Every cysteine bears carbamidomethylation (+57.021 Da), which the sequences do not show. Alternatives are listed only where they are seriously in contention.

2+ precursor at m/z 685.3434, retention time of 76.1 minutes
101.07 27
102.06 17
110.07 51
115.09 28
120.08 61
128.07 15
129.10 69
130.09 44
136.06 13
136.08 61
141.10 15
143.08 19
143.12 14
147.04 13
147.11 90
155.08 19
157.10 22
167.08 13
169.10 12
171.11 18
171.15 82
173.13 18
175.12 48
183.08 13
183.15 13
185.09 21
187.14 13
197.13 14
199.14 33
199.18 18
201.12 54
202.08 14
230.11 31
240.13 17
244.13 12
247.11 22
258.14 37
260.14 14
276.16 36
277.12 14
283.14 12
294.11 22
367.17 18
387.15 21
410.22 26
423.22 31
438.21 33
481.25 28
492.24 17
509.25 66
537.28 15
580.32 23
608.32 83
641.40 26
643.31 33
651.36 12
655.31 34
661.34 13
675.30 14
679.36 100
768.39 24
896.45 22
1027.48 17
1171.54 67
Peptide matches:
  VVGSMQLYSTER - 0.99
Elemental formula: C58H96N16O20S
Calculated monoisotopic mass: 1368.6708 Da
Mass error: +1.1 ppm
Explained intensity: 24%
Bond coverage: 7 of 11
Species: Caenorhabditis elegans
Neutral mass: 1368.672 Da
Labelled peaks:
* 101.07 = Imm-Q
* 102.06 = Imm-E
* 136.08 = Imm-Y
* 171.15 = a2
* 175.12 = y1
* 199.14 = b2
* 244.13 = int VGS
* 492.24 = y4
* 655.31 = y5
* 768.39 = y6
* 896.45 = y7
* 1027.48 = y8
* 1171.54 = y10

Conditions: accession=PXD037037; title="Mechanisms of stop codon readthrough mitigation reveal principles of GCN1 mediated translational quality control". Species listed for the study: Caenorhabditis elegans and Homo sapiens. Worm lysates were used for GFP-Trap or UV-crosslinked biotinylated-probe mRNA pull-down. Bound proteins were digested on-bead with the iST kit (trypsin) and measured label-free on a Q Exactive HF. Proteolysis: trypsin. MS instrument: Q Exactive HF | fragmentation: HCD.